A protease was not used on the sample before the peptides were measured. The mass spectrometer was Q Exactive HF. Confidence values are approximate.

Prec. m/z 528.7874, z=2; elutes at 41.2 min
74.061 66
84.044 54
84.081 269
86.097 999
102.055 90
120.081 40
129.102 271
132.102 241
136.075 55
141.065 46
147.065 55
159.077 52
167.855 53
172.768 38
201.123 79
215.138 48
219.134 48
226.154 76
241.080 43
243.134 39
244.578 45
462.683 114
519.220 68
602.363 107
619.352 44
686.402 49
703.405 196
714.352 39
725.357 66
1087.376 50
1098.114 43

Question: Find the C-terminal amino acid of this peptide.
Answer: Leucine or isoleucine [L/I].

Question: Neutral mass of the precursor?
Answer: By the relation M = (m/z − 1.00728) × 2, M is 1055.560 Da.

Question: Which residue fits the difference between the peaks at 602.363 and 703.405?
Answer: The separation is 101.042, consistent with threonine (T) at residue mass 101.048.

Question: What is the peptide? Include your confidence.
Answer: {"(pyro)-QEITNRLSL": "confident"}

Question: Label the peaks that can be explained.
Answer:
imm(T): 74.061
a1: 84.044
imm(L/I): 86.097
imm(E): 102.055
y1: 132.102
y2-H2O: 201.123
internal-IT: 215.138
y2: 219.134
b2: 241.080
internal-EI: 243.134
y5: 602.363
y6: 703.405
b6: 725.357

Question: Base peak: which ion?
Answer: m/z 86.097 is assigned as imm(L/I), that is, the immonium ion of leucine or isoleucine.

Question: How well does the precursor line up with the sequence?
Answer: The calculated m/z is 528.7878, so the error is -0.8 ppm.

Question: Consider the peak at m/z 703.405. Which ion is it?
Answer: m/z 703.405 is labelled y6, which refers to the last 6 residues (TNRLSL), charge 1+.